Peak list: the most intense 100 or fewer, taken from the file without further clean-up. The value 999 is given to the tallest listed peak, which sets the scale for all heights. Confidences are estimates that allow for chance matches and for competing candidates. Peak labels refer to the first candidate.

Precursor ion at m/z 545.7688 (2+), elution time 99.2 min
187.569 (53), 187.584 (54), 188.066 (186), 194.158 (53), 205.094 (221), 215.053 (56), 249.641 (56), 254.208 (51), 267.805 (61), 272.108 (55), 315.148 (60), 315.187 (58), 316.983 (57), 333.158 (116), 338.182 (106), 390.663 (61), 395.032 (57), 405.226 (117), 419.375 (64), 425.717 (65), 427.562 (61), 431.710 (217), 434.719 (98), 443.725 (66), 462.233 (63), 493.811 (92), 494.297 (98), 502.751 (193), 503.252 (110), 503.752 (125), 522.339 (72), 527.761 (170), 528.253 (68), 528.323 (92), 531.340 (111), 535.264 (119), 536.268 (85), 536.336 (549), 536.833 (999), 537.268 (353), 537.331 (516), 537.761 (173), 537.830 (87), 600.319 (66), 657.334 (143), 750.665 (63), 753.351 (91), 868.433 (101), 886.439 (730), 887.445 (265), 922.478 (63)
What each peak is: y1 at 205.094; y2 at 333.158; b3 at 338.182; b8-H2O^2 at 434.719; b8^2 at 443.725; b6 at 657.334; y6 at 753.351; b8-H2O at 868.433; b8 at 886.439; b8 13C at 887.445
Likeliest peptide: TVHFATTQW
How sure: 0.95
PTMs: none | Chemical formula: C51H71N13O14 | Precursor error: -1.2 ppm | Matched intensity: 25% | Bonds covered: 4 of 8 | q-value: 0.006 | Precursor neutral mass: 1089.523 Da | Order taken from the database: T1-H3, F4-T6

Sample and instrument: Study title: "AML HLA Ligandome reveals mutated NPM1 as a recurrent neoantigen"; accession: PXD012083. The sample is from Homo sapiens. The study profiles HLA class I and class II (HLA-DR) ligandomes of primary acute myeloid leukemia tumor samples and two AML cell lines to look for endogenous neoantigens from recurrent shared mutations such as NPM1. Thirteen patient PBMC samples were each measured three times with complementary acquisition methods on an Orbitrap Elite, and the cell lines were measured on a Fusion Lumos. Conditions of this sample: material: peripheral blood mononuclear cells; clinical group: acute myeloid leukemia; extract: HLA-bound peptides (immunoprecipitation). No protease was added before measurement. Fragmentation by CID.